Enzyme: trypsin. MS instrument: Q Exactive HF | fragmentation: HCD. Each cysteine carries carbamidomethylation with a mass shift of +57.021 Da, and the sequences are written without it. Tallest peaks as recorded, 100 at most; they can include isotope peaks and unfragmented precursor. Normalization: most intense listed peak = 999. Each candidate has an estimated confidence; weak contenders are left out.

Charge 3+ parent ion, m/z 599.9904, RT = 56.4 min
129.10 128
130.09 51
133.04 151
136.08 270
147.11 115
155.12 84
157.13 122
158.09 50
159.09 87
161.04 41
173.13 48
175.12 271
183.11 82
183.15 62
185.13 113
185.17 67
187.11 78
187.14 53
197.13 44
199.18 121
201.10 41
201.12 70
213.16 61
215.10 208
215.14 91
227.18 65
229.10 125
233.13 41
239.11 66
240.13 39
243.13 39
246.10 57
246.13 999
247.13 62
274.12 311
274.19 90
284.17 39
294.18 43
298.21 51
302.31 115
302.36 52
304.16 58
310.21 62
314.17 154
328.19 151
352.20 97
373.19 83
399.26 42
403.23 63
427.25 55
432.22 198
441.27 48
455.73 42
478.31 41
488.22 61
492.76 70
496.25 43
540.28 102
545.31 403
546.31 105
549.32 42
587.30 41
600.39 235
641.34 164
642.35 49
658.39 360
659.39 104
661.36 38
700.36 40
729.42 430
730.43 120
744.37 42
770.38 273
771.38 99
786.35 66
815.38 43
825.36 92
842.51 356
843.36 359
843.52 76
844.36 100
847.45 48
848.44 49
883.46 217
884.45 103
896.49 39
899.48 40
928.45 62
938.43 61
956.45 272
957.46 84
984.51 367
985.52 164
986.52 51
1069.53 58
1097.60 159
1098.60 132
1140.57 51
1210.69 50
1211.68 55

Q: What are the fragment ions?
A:
y1-17: 158.09
y1: 175.12
b2: 239.11
internal ILA: 298.21
y2: 304.16
b3: 352.20
y3: 432.22
y8^2+: 478.31
b5: 540.28
y4: 545.31
y4 isotope: 546.31
y5: 658.39
y5 isotope: 659.39
y6: 729.42
y6 isotope: 730.43
b7: 786.35
a8: 815.38
b8-18: 825.36
y7: 842.51
b8: 843.36
y7 isotope: 843.52
b8 isotope: 844.36
precursor^2+: 899.48
a9: 928.45
b9-18: 938.43
b9: 956.45
b9 isotope: 957.46
b10: 1069.53
b11: 1140.57

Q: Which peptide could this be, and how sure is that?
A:
1. THLSTMDGILALLQER, 0.99
Probably co-isolated: CLVDVLLTIETHEVR [z=3] - b2 274.12, y2 274.19, b3 373.19, y3 403.23, b4 488.22, y5 641.34, y6 770.38, y7 883.46, y8 984.51, y9 1097.60